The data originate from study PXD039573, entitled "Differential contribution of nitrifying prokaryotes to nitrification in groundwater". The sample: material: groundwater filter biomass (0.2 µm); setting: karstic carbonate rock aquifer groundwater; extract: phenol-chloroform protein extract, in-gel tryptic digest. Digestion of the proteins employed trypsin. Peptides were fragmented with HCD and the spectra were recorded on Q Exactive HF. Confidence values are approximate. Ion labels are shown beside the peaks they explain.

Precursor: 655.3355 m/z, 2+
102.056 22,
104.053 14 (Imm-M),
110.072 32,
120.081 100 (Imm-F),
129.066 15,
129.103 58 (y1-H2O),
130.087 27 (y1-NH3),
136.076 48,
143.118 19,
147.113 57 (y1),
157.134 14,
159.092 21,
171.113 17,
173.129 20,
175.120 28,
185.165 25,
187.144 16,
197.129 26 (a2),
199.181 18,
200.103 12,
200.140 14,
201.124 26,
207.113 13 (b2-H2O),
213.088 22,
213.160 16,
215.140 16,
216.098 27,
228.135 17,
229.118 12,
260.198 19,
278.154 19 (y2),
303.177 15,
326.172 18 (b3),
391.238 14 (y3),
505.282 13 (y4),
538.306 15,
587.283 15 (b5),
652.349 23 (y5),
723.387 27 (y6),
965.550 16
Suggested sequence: (pyro)-QITNFAFNLMK
How sure: high
Modified residues: cyclisation to pyroglutamate on the N-terminus
Chemical formula: C61H92N14O16S
Precursor error: +2.1 ppm
Intensity explained: 45%
Backbone bonds with an ion: 7 of 10
Precursor neutral mass: 1308.656 Da
Order taken from the database: Q1-T3, N4-F5